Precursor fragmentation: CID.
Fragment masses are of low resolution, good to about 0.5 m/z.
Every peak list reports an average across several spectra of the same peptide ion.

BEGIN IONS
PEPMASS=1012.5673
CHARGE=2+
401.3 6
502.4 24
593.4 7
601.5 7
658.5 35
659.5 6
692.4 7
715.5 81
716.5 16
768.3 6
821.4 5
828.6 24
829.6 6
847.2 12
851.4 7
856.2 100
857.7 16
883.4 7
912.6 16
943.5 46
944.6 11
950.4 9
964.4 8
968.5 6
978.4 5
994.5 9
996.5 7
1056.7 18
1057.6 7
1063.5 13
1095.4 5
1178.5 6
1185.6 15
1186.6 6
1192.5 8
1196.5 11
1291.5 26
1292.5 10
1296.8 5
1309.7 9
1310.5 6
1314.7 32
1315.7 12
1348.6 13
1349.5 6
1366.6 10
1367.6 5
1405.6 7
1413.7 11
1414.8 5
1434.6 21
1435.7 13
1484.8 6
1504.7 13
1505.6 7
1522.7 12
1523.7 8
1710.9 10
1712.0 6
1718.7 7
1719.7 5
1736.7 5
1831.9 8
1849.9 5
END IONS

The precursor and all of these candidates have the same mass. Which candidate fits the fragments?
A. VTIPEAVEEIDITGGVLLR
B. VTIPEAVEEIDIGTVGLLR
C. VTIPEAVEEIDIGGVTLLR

Best fit: C
Number of matched b and y ions: 18 for A, 20 for B and 23 for C.

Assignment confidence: 99%
Explained peaks:
y_3: 401.3
y_4: 502.4
y_5: 601.5
y_6: 658.5
y_7: 715.5
y_8: 828.6
y_9: 943.5
y_10: 1056.7
y_11: 1185.6
y_12: 1314.7
y_13: 1413.7
y_14: 1484.8
y_16: 1710.9
y_16^2: 856.2
y_17^2: 912.6
b_9: 968.5
b_11: 1196.5
b_12: 1309.7
b_13: 1366.6
b_15: 1522.7
b_18: 1849.9
y_12-18: 1296.8
y_16-18^2: 847.2
b_7-18: 692.4
b_8-18: 821.4
b_9-18: 950.4
b_10-18: 1063.5
b_11-18: 1178.5
b_12-18: 1291.5
b_13-18: 1348.6
b_14-18: 1405.6
b_15-18: 1504.7
b_17-18: 1718.7
b_18-18: 1831.9
y_6 isotope: 659.5
y_7 isotope: 716.5
y_8 isotope: 829.6
y_9 isotope: 944.6
y_10 isotope: 1057.6
y_11 isotope: 1186.6
b_12-18 isotope: 1292.5
b_12 isotope: 1310.5
y_12 isotope: 1315.7
b_13-18 isotope: 1349.5
b_13 isotope: 1367.6
y_13 isotope: 1414.8
b_15-18 isotope: 1505.6
b_15 isotope: 1523.7
y_16 isotope: 1712.0
b_17-18 isotope: 1719.7